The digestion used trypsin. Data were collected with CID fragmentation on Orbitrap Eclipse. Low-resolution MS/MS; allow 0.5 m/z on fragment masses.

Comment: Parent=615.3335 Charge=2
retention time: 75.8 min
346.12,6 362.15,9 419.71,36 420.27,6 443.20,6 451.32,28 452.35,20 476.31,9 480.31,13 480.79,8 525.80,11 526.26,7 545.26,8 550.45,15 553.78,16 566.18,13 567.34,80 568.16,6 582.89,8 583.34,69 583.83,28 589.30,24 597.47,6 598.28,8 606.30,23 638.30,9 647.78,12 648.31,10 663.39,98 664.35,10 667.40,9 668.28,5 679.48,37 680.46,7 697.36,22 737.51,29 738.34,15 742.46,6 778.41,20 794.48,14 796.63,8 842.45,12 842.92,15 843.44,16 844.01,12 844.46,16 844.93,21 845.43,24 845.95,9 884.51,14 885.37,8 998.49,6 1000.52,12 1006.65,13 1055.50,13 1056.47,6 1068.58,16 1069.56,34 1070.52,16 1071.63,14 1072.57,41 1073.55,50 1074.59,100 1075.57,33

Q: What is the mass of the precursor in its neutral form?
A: Mass (neutral) 1228.652 Da, computed as (m/z − 1.00728) × 2.

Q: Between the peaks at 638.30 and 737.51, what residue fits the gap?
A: Measured gap 99.21 versus residue mass 99.07: a match to valine (V).

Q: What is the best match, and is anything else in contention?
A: [TMTpro]-FDAVFGGGR
Certainty: 99%
Competing matches: none

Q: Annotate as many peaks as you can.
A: 346.12 y4 | 663.39 y7 | 778.41 y8 | 452.35 b1 | 567.34 b2 | 638.30 b3 | 737.51 b4 | 884.51 b5 | 998.49 b7 | 1055.50 b8 | 606.30 precursor-H2O^2 | 568.16 b2+i | 664.35 y7+i | 738.34 b4+i | 885.37 b5+i | 1056.47 b8+i

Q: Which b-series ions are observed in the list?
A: b1, b2, b3, b4, b5, b7 and b8.

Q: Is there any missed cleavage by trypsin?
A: None were missed.

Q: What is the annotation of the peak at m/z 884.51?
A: The peak at m/z 884.51 is the ion b5, which here means the first 5 residues (FDAVF), charge 1+.

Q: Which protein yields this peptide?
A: Sulfate adenylyltransferase subunit 2 (cysD, A0ABY3WHC2), residues 143 to 151 (other genes whose proteins hold it: 1).